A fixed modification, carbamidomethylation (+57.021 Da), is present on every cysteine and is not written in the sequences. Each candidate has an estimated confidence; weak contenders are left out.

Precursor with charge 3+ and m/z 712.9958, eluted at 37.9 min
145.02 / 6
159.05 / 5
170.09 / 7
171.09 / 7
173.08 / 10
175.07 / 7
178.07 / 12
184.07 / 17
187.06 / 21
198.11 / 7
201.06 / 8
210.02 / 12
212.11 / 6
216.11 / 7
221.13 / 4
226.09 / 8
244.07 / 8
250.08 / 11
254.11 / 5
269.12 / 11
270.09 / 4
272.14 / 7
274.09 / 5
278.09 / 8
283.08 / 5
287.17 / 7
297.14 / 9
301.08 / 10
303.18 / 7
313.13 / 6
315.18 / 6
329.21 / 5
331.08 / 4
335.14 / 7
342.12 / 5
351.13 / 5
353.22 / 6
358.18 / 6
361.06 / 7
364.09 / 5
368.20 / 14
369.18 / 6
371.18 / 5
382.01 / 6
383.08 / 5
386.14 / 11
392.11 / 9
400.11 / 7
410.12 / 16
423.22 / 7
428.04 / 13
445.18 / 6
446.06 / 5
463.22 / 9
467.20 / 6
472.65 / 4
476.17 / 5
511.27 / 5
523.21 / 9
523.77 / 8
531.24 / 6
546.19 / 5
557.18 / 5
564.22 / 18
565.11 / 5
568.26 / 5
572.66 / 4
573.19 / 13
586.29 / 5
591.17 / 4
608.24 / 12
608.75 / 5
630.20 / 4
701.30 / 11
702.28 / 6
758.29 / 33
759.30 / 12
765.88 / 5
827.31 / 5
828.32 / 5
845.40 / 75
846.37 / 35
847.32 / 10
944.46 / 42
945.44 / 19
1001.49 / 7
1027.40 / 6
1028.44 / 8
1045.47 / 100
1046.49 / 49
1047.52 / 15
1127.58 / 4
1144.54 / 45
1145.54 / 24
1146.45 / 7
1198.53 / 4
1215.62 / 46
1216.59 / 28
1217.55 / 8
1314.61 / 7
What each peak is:
m/z 175.07: y1
m/z 303.18: y2
m/z 463.22: y3
m/z 564.22: y4
m/z 701.30: y5
m/z 351.13: y5++
m/z 758.29: y6
m/z 845.40: y7
m/z 423.22: y7++
m/z 944.46: y8
m/z 1045.47: y9
m/z 523.21: y9++
m/z 1144.54: y10
m/z 573.19: y10++
m/z 1215.62: y11
m/z 1314.61: y12
m/z 145.02: b2
m/z 331.08: b4
m/z 608.24: b6
m/z 827.31: y7-H2O
m/z 828.32: y7-NH3
m/z 1028.44: y9-NH3
m/z 1198.53: y11-NH3
m/z 184.07: b3-H2O
m/z 313.13: b4-H2O
m/z 428.04: b5-NH3
m/z 591.17: b6-NH3
m/z 565.11: y4 isotope
m/z 702.28: y5 isotope
m/z 759.30: y6 isotope
m/z 846.37: y7 isotope
m/z 945.44: y8 isotope
m/z 1046.49: y9 isotope
m/z 1145.54: y10 isotope
m/z 1216.59: y11 isotope
Putative peptide: GSGENYGGTVAVTVSGHTCQR (confidence 0.99)
Molecular formula: C86H137N29O33S; Calculated monoisotopic mass: 2135.9654 Da; Precursor error: +0.1 ppm; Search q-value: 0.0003

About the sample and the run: Proteolytic enzyme: trypsin. Fragmentation by HCD. Fragment masses are of low resolution, good to about 0.5 m/z.